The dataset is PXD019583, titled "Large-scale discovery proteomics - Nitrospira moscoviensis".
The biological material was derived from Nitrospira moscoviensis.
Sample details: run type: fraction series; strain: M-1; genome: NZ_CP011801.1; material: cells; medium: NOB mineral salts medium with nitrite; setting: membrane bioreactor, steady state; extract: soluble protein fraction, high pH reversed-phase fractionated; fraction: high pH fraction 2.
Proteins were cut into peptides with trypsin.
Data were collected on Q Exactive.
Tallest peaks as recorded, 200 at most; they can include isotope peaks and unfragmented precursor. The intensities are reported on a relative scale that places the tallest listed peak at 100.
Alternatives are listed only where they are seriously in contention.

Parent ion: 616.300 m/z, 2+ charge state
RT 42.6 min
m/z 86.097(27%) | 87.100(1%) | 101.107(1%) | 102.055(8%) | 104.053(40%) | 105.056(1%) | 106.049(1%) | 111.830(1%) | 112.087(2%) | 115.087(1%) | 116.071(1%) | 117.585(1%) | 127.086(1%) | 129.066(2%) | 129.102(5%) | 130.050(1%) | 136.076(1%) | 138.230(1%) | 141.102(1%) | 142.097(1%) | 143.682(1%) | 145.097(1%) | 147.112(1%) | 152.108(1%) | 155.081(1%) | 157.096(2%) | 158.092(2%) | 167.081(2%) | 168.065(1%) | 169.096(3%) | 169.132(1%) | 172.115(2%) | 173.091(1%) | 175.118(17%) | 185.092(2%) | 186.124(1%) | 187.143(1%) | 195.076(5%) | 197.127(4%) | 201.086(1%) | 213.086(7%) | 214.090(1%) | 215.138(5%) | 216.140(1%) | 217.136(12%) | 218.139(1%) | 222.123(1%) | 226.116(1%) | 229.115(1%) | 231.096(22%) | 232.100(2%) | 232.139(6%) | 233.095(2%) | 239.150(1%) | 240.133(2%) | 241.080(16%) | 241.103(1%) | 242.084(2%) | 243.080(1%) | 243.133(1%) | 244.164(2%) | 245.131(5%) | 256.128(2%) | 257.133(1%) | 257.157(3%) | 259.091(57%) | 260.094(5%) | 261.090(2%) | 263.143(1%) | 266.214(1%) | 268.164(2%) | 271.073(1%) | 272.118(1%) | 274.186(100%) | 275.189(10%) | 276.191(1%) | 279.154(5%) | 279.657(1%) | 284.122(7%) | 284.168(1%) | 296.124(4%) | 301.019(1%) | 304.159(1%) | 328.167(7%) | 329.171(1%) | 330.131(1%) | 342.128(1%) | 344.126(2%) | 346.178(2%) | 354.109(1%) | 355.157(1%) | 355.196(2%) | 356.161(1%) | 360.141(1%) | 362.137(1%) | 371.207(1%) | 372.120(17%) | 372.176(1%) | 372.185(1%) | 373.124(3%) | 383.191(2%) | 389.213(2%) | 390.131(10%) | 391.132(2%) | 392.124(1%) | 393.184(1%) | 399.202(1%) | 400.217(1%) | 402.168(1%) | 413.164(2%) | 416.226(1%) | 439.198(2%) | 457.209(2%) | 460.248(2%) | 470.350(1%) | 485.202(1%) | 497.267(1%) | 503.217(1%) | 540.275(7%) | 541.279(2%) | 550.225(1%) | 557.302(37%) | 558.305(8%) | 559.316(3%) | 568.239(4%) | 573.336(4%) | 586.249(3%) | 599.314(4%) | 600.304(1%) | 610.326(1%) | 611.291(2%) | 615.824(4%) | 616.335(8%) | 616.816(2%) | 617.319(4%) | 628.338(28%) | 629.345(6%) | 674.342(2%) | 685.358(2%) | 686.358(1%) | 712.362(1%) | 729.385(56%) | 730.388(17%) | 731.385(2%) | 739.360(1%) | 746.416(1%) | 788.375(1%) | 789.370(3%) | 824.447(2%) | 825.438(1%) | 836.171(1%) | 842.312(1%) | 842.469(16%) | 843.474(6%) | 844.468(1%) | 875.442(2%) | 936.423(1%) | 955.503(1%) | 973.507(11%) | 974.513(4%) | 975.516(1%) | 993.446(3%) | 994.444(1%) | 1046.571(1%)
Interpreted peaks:
m/z 175.118: y1
m/z 274.186: y2
m/z 389.213: y3
m/z 460.248: y4
m/z 557.302: y5
m/z 279.154: y5(2+)
m/z 628.338: y6
m/z 729.385: y7
m/z 842.469: y8
m/z 973.507: y9
m/z 259.091: b2
m/z 390.131: b3
m/z 503.217: b4
m/z 158.092: y1-17
m/z 257.157: y2-17
m/z 372.185: y3-17
m/z 540.275: y5-17
m/z 610.326: y6-18
m/z 712.362: y7-17
m/z 825.438: y8-17
m/z 955.503: y9-18
m/z 241.080: b2-18
m/z 372.120: b3-18
m/z 485.202: b4-18
m/z 586.249: b5-18
m/z 102.055: a1
m/z 231.096: a2
m/z 362.137: a3
m/z 141.102: int(AP-28)
m/z 145.097: int(TA-28)
m/z 155.081: int(TA-18)
m/z 169.096: int(AP)
m/z 173.091: int(TA)
m/z 187.143: int(LT-28)
m/z 197.127: int(LT-18)
m/z 215.138: int(LT)
m/z 217.136: int(ML-28)
m/z 233.095: int(EM-28)
m/z 240.133: int(APA)
m/z 243.080: int(EM-18)
m/z 245.131: int(ML)
m/z 261.090: int(EM)
m/z 284.122: int(PAD)
m/z 328.167: int(MLT-18)
m/z 346.178: int(MLT)
m/z 355.157: int(APAD)
m/z 383.191: int(PADV)
m/z 86.097: immonium L/I
m/z 104.053: immonium M
m/z 112.087: immonium R-17
m/z 87.100: immonium L/I 13C
m/z 105.056: immonium M 13C
m/z 216.140: int(LT) 13C
m/z 218.139: int(ML-28) 13C
m/z 232.100: a2 13C
m/z 242.084: b2-18 13C
m/z 260.094: b2 13C
m/z 275.189: y2 13C
m/z 276.191: y2 13C2
m/z 279.657: y5(2+) 13C
m/z 329.171: int(MLT-18) 13C
m/z 356.161: int(APAD) 13C
m/z 373.124: b3-18 13C
m/z 391.132: b3 13C
m/z 541.279: y5-17 13C
m/z 558.305: y5 13C
m/z 629.345: y6 13C
m/z 730.388: y7 13C
m/z 731.385: y7 13C2
m/z 843.474: y8 13C
m/z 974.513: y9 13C
m/z 975.516: y9 13C2
Putative peptide: EEMLTAPADVR (secure)
Intensity explained: 81%
Backbone bonds with an ion: 9 of 10
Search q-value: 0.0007
Observed mass: 1230.585 Da
Cleavage: one end was not made by the enzyme
Residues the ladder does not order: none